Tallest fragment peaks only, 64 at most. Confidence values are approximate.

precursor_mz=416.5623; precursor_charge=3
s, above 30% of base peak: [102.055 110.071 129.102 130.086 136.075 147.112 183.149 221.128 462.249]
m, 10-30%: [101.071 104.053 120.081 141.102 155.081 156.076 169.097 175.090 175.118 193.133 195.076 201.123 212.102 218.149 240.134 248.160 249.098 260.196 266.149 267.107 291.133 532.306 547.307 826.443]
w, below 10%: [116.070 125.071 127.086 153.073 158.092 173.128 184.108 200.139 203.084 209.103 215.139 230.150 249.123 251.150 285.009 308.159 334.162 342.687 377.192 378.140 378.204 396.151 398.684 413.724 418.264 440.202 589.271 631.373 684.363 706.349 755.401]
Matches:
- NPLPAAHETVAK | very strong
Theoretical neutral mass: 1246.6670 Da
Precursor error: -1.5 ppm
Explained intensity: 49%
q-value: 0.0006
Source protein: Hemopexin (Hpx, P20059)
Protein positions: 24-35
Measured neutral mass: 1246.665 Da
Fragment assignments:
m/z 147.112: y1
m/z 218.149: y2
m/z 418.264: y4
m/z 547.307: y5
m/z 684.363: y6
m/z 342.687: y6^2
m/z 755.401: y7
m/z 378.204: y7^2
m/z 826.443: y8
m/z 413.724: y8^2
m/z 462.249: y9^2
m/z 212.102: b2
m/z 129.102: y1-H2O
m/z 130.086: y1-NH3
m/z 200.139: y2-H2O
m/z 201.123: y2-NH3
m/z 195.076: b2-NH3
m/z 308.159: b3-NH3
m/z 184.108: a2
m/z 240.134: internal PAA
m/z 377.192: internal PAAH
m/z 102.055: E immonium
m/z 110.071: H immonium

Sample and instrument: The sample is from Rattus norvegicus. Sample details: method: nanoLC-MS/MS, data-dependent acquisition, label-free. Digestion: trypsin.